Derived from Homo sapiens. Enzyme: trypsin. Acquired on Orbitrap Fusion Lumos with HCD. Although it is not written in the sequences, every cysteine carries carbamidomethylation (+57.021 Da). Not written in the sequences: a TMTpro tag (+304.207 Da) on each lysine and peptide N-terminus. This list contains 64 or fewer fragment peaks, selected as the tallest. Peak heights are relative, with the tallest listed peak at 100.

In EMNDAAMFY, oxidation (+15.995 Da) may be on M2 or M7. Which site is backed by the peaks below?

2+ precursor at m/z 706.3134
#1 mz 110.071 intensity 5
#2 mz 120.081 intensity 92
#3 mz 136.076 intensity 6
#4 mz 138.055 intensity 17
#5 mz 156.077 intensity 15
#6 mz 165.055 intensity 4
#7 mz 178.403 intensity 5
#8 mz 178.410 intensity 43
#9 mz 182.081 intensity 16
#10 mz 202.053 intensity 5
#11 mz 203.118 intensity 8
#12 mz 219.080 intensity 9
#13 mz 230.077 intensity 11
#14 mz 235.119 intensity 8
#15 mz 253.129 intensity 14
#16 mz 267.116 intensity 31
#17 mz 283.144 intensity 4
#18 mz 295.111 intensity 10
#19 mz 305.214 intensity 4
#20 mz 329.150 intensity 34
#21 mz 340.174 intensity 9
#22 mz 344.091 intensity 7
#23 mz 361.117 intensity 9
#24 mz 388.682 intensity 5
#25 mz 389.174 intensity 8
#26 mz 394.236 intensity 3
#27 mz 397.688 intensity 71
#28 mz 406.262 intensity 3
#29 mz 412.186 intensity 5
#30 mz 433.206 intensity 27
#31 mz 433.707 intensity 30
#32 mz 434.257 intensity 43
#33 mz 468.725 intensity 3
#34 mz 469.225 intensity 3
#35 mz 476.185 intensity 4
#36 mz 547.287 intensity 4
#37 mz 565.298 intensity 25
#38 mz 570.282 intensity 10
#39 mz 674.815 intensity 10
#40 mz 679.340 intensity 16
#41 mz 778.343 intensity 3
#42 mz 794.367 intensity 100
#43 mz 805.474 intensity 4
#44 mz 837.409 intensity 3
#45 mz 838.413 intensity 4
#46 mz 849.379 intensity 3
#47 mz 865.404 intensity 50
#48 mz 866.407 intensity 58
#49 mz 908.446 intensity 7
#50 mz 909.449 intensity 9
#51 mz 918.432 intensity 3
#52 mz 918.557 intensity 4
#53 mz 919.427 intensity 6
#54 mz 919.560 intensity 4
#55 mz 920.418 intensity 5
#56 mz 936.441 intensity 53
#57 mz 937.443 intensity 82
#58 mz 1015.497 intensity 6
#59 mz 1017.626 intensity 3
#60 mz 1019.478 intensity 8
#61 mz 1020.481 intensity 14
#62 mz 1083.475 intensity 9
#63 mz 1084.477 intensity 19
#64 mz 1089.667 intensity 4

EMNDAAM(ox)FY, with M7 as the site. A modification at M7 accounts for b4 at 794.367, b5 at 865.404 and b6 at 936.441, whereas one at M2 does not.

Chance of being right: 0.99
Fragment matches: 120.081 imm F, 136.076 imm Y, 182.081 y1, 219.080 int. AM(ox), 230.077 int. ND, 267.116 int. M(ox)F-CO, 295.111 int. M(ox)F, 305.214 intact tag, 329.150 y2, 361.117 int. MND, 406.262 a1, 412.186 y3-CH4SO, 434.257 b1, 476.185 y3, 547.287 b2-H2O, 565.298 b2, 679.340 b3, 794.367 b4, 837.409 a5, 865.404 b5, 908.446 a6, 918.432 b6-H2O, 936.441 b6, 1019.478 b7-CH4SO, 1083.475 b7